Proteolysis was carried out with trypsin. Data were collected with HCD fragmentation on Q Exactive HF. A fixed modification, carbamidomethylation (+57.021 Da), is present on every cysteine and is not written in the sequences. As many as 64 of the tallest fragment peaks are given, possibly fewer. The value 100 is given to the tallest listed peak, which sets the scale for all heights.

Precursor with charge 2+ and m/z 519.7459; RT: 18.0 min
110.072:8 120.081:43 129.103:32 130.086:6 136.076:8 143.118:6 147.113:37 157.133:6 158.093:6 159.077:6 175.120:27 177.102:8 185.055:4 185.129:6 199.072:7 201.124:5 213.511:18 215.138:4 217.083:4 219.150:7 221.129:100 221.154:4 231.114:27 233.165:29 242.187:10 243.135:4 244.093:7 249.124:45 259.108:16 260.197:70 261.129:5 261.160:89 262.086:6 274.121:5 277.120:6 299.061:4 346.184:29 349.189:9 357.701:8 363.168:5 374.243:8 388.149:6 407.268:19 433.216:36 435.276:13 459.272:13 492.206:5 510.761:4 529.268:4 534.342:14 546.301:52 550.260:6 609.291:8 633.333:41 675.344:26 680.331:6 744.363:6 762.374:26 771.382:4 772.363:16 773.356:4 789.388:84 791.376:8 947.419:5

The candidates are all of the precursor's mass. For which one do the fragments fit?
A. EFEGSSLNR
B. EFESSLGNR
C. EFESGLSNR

Option B. The counts of b and y ions that match are 4 for A, 7 for B and 5 for C.

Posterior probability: 0.99
Fragment assignments: 546.301 = y5, 249.124 = a2, 120.081 = imm F, 633.333 = y6, 346.184 = y3, 175.120 = y1, 762.374 = y7, 259.108 = b2-18, 459.272 = y4, 277.120 = b2, 158.093 = y1-17, 388.149 = b3-18, 744.363 = y7-18